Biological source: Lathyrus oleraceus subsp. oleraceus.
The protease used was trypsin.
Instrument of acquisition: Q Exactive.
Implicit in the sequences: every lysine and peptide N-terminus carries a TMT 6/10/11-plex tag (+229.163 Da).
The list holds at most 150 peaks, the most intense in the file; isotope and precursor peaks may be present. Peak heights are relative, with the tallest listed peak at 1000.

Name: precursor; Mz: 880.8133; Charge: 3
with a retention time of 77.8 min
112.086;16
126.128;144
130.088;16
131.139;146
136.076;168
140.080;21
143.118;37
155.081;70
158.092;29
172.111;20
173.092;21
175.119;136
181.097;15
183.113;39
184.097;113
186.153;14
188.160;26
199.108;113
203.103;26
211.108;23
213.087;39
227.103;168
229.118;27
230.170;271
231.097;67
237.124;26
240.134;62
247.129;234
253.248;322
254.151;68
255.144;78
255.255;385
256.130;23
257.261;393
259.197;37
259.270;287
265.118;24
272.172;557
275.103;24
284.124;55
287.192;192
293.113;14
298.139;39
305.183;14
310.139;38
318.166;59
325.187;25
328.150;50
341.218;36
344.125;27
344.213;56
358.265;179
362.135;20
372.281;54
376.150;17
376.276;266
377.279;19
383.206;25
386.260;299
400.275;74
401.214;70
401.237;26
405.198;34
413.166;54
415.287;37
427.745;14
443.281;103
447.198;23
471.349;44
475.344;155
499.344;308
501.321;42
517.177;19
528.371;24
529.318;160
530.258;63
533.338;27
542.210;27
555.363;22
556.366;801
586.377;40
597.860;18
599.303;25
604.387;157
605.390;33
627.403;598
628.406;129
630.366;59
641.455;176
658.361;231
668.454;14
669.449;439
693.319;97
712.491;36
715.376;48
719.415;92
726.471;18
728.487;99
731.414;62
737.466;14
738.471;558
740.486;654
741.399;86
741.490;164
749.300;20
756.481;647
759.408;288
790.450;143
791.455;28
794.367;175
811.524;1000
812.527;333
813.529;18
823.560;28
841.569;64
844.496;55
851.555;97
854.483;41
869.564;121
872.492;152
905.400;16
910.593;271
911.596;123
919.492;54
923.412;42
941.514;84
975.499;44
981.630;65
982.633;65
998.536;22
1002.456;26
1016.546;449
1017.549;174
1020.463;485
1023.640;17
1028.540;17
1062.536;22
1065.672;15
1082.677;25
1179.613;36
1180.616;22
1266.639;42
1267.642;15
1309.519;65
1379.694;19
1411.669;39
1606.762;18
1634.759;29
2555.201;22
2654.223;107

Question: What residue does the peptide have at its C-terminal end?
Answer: Lysine, written K.

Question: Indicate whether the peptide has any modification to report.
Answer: Negative.

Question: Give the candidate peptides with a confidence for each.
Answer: NVLAIAVATEYSYPEADEVK
Probability: 0.99
Also possible: -

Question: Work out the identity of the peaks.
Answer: b6 = 811.524; b3 = 556.366; b5 = 740.486; b4 = 627.403; y7 = 1016.546; b6 iso1 = 812.527; whole tag = 230.170; b7 = 910.593; y1 = 376.276; y1-H2O = 358.265; y7 iso1 = 1017.549; imm. Y = 136.076; b5 iso1 = 741.490; y3 = 604.387; y2 = 475.344; tag reporter = 131.139; tag reporter = 126.128; y5 = 790.450; b4 iso1 = 628.406; b7 iso1 = 911.596; b2 = 443.281; y4 = 719.415; b8 = 981.630; b8 iso1 = 982.633; b1 = 344.213; y6 = 919.492; internal PEAD = 413.166; y9 = 1266.639; y3-H2O = 586.377; internal PEA = 298.139; a2 = 415.287; a5 = 712.491; y8 = 1179.613; y3 iso1 = 605.390; y5 iso1 = 791.455; internal PEADE = 542.210; b9 = 1082.677; a3 = 528.371; y7-H2O = 998.536; y8 iso1 = 1180.616; y1 iso1 = 377.279; b6 iso2 = 813.529; y9 iso1 = 1267.642